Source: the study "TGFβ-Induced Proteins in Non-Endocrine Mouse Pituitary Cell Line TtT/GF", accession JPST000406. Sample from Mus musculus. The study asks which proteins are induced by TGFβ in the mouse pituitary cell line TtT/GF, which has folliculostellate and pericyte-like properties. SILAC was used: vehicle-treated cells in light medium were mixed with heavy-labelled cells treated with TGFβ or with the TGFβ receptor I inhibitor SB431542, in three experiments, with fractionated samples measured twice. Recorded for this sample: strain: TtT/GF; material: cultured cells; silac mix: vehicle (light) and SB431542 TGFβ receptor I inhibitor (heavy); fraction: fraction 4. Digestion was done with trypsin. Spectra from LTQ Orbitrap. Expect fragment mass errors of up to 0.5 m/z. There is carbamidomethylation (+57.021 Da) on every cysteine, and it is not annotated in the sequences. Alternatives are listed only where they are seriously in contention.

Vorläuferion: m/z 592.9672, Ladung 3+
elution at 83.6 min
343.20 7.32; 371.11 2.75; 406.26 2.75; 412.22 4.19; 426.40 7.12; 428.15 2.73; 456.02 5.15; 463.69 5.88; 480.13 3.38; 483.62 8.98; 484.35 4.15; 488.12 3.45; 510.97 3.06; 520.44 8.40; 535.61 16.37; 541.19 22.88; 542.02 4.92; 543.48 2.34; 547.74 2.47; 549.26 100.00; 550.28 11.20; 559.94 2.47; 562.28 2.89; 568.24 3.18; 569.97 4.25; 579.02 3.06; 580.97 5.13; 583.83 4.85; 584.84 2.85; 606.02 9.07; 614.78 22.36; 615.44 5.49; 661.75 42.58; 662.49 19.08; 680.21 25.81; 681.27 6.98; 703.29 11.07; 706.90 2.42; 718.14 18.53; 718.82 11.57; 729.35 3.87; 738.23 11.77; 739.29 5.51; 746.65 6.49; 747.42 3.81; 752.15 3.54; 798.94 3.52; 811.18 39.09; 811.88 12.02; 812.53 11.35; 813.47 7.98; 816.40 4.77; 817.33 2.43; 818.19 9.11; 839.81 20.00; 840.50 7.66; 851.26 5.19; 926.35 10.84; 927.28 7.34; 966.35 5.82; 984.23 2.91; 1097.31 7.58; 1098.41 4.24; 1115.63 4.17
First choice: AAVMHDILDMMPEGIK(+6) (near certain, 99%)
Modifications: a heavy SILAC label on K16
Precursor mass error: +4.6 ppm
Matched intensity: 50%
Source protein: Pre-mRNA-processing-splicing factor 8 (Prpf8, Q99PV0)
Location: 687-702
Taxon: Mus musculus
Observed mass: 1775.880 Da
Peak labels:
549.26 → y(5)+
811.18 → y(7)+
680.21 → y(6)+
614.78 → b(11)++
738.23 → b(7)+
718.82 → b(13)-H2O++
550.28 → y(5)+ 13C
703.29 → y(12)++
926.35 → y(8)+
818.19 → y(14)++
483.62 → b(9)++
520.44 → y(9)++
1097.31 → b(10)+
927.28 → y(8)+ 13C
681.27 → y(6)+ 13C
463.69 → y(8)++
966.35 → b(9)+
739.29 → b(7)+ 13C
851.26 → b(8)+
1098.41 → b(10)+ 13C